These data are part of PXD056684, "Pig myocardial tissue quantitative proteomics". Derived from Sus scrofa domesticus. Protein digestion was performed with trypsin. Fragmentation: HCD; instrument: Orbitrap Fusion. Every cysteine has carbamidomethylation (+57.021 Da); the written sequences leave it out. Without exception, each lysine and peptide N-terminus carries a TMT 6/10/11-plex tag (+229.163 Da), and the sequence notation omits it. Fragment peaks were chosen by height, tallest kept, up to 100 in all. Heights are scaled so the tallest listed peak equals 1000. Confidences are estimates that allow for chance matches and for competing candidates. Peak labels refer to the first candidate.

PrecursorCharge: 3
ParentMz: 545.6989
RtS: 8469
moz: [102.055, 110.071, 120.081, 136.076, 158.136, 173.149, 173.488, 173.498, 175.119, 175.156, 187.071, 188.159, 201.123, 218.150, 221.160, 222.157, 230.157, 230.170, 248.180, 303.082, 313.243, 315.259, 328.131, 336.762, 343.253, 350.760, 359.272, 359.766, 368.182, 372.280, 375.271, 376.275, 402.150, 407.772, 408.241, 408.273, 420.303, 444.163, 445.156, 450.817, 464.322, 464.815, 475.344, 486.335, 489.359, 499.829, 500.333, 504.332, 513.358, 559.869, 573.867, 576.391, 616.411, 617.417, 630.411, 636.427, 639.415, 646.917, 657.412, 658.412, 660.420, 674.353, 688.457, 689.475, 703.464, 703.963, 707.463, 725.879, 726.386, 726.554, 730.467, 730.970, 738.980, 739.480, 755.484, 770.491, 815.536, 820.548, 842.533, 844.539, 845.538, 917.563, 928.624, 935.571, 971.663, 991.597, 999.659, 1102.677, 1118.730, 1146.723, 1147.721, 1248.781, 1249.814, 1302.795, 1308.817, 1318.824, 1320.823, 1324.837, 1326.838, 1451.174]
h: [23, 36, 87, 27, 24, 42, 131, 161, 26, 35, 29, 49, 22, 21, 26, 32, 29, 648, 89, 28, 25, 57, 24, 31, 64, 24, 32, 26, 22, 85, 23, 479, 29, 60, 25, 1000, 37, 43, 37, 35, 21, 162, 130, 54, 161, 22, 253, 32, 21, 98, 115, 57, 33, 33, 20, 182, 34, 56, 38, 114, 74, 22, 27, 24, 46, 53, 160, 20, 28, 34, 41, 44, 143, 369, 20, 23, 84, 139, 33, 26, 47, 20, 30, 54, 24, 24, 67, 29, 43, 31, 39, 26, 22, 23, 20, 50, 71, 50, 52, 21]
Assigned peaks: 120.08: immonium F; 230.17: cleaved tag; 315.26: a1; 343.25: b1; 350.76: b2²⁺; 376.28: y1; 408.27: b3²⁺; 464.82: b4²⁺; 489.36: y2; 500.33: b5²⁺; 573.87: b6²⁺; 630.41: b7²⁺; 636.43: y3; 646.92: y7²⁺; 657.41: internal-KDLA; 707.46: y4; 815.54: b3; 820.55: y5; 917.56: y6-H2O; 928.62: b4; 935.57: y6; 971.66: a5; 999.66: b5; 1118.73: a6; 1146.72: b6; 1147.72: b6+i
Sequence: LKDLAFLK
Chance of being right: 0.99
Other possibilities: none close
Formula: C70[13C]12H138N13[15N]3O17
Calculated mass: 1634.0739 Da
Matched intensity: 54%
Bond coverage: 7 of 7
Order not fixed by the main ion series: none